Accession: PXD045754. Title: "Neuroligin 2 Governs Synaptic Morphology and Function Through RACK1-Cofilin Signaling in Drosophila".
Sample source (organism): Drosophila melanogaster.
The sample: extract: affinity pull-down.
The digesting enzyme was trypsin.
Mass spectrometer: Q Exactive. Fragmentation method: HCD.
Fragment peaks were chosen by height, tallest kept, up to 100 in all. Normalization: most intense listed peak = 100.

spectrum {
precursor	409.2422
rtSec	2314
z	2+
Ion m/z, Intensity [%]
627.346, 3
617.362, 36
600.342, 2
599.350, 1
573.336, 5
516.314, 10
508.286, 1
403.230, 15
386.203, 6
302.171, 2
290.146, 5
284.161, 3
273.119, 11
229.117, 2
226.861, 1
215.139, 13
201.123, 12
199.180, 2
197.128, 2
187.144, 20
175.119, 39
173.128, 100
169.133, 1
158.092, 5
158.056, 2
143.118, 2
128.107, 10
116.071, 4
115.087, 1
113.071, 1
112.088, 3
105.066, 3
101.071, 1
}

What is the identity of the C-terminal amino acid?
The residue is arginine (R).

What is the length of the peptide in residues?
The peptide has 7 residues.

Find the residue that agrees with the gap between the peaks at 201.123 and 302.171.
The separation is 101.048, consistent with threonine (T) at residue mass 101.048.

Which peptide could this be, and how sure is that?
SITLIDR - almost certain, 99%

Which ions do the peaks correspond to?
{"a2": 173.128, "y1": 175.119, "y5": 617.362, "int IT-CO": 187.144, "y3": 403.230, "int IT": 215.139, "b2": 201.123, "y2-NH3": 273.119, "y4": 516.314, "y3-NH3": 386.203, "y1-NH3": 158.092, "y2": 290.146, "immonium R-NH3": 112.088, "b3-H2O": 284.161, "int ID": 229.117, "b3": 302.171, "int IT-H2O": 197.128, "y5-H2O": 599.350}

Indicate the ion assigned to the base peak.
At m/z 173.128 the ion is a2, which denotes the first 2 residues (SI), charge 1+, minus CO.

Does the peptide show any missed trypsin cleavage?
No missed sites.

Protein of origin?
Apolipophorins (apolpp, Q9V496), residues 2836 to 2842.